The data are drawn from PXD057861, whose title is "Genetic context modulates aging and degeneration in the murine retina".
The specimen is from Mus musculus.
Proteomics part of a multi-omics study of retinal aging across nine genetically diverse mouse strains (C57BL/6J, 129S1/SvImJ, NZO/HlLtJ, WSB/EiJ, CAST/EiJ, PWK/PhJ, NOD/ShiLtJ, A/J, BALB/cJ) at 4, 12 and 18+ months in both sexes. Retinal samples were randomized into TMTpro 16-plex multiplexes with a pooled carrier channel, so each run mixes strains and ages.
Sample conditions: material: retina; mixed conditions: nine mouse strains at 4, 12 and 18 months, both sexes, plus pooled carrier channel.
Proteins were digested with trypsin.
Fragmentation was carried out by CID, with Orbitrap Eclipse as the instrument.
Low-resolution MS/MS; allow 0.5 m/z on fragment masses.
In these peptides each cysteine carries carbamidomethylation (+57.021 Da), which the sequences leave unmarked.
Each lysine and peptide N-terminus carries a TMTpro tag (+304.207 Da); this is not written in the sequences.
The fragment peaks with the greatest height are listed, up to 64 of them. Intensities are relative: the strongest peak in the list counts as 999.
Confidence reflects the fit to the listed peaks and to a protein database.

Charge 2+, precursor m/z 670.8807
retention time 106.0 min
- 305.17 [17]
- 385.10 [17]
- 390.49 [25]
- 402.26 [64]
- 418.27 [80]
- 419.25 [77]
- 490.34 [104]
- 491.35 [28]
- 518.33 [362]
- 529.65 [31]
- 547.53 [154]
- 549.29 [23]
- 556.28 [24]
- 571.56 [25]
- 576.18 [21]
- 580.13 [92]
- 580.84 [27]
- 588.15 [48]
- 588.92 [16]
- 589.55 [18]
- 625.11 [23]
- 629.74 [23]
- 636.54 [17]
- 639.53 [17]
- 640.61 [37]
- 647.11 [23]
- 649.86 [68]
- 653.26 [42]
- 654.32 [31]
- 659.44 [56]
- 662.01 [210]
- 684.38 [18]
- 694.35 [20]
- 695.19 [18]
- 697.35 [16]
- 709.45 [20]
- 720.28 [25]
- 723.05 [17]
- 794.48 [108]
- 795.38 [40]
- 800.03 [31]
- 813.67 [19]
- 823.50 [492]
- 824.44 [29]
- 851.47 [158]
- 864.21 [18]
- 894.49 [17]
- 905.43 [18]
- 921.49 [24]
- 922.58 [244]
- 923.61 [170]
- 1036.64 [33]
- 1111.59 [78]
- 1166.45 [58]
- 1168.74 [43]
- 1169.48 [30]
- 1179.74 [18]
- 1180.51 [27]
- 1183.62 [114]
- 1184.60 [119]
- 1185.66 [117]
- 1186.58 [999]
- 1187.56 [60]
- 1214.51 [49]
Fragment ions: 419.25 y3 +PFR, 518.33 y4 +V, 794.48 y6 +FE, 418.27 b1 +L, 547.53 b2 +E, 823.50 b4 +FE, 922.58 b5 +V, 402.26 y3-NH3, 390.49 a1, 662.01 p-H2O 2+, 795.38 y6 isotope, 824.44 b4 isotope
Possible peptides:
* LEFEVPFR: secure
Monoisotopic mass: 1339.7461 Da
Bonds covered: 4 of 7
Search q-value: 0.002
Observed mass: 1339.747 Da
Peptide ends: one end was not made by the enzyme